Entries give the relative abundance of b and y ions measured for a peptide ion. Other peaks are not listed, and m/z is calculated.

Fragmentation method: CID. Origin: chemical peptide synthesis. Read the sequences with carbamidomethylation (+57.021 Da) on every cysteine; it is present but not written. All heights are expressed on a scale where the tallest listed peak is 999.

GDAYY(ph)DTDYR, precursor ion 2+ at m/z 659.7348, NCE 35
244.093 80 b3
338.182 380 y2
407.156 110 b4
453.209 80 y3
538.192 589 y7++
554.257 120 y4
573.711 699 y8++
631.224 40 y9++
650.186 749 b5
669.284 250 y5
765.213 60 b6
866.260 40 b7
912.313 999 y6
981.287 230 b8
1075.377 200 y7
1144.351 60 b9
1146.414 20 y8

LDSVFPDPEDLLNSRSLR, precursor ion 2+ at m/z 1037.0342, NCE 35
537.307 50 y9++
562.287 30 b5
601.828 10 y10++
618.368 10 y5
650.354 939 y11++
756.394 60 y13++
774.367 60 b7
829.928 30 y14++
922.979 999 y16++
958.579 240 y8
1000.462 10 b9
1073.606 30 y9
1115.489 60 b10
1299.702 250 y11

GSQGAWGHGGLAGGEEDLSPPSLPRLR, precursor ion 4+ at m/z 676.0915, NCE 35
273.119 10 b3
312.531 10 y8+++
330.141 20 b4
401.178 40 b5
419.683 20 b9++
444.304 10 y3
448.194 20 b10++
460.593 40 y12+++
468.293 340 y8++
503.607 40 y13+++
504.736 50 b11++
511.809 509 y9++
522.614 90 y14+++
540.255 180 b12++
541.357 130 y4
565.300 210 y16+++
568.765 320 b13++
587.257 40 b6
597.276 80 b14++
602.995 160 y17+++
622.002 30 y18+++
625.864 380 y11++
641.009 669 y19+++
644.279 130 b7
654.441 70 y5
661.797 180 b15++
686.696 40 y20+++
690.386 170 y12++
705.703 190 y21+++
726.319 80 b16++
741.473 20 y6
754.907 130 y13++
767.729 390 y22+++
781.338 60 b8
783.832 260 b17++
791.408 300 y23+++
805.388 40 b25+++
810.416 999 y24+++
811.928 839 y15++
838.526 30 y7
840.374 160 b18++
843.082 40 b26+++
847.447 240 y16++
853.102 320 y25+++
882.112 20 y26+++
883.890 70 b19++
895.381 30 b10
903.989 30 y17++
935.578 20 y8
961.010 30 y19++
1008.465 50 b11
1058.051 10 y21++
1079.502 60 b12
1081.001 30 b23++
1136.523 20 b13